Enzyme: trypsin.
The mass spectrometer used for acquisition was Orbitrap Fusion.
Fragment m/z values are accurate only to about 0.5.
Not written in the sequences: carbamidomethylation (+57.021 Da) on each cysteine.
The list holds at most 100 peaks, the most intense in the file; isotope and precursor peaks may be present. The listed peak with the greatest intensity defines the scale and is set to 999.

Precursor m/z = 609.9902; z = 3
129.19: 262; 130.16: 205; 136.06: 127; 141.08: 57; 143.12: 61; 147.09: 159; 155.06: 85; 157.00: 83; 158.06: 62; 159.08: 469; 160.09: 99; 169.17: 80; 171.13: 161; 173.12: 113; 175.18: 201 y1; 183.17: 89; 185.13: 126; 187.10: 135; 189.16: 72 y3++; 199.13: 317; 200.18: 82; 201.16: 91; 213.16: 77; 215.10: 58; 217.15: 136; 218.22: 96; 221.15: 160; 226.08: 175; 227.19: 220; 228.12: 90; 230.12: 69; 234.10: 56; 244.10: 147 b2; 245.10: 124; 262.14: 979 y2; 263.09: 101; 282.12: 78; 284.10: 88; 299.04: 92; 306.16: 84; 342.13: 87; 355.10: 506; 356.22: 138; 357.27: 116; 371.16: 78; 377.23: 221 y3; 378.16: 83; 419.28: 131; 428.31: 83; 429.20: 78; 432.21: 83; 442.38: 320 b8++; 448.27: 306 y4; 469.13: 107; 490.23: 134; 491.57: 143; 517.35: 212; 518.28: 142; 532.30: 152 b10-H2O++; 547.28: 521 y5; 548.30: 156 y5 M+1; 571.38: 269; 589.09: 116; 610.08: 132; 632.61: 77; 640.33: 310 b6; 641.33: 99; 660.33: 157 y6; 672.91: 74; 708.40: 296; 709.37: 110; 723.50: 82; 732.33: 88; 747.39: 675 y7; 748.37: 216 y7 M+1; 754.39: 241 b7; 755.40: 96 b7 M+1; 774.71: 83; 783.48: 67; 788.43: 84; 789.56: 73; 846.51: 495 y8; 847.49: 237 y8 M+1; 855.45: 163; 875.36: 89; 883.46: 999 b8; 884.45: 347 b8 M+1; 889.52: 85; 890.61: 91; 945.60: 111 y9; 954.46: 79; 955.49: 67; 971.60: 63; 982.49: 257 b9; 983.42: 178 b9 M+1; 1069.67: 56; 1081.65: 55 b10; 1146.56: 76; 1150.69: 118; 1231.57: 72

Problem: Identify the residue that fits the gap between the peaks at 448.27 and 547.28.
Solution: The step is 99.01; valine (V) has residue mass 99.07 and matches it.

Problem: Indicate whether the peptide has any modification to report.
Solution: No.

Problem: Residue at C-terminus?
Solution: It is arginine (R).

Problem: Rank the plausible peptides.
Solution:
#1 SRLPADNEVVSLVADSR - almost certain, 99%

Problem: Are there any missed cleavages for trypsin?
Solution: Cleavage was missed after R2, for a total of 1.

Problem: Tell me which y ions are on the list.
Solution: y1, y2, y3, y4, y5, y6, y7, y8 and y9.

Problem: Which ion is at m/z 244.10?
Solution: The annotation at m/z 244.10 is b2, which stands for the first 2 residues (SR), charge 1+.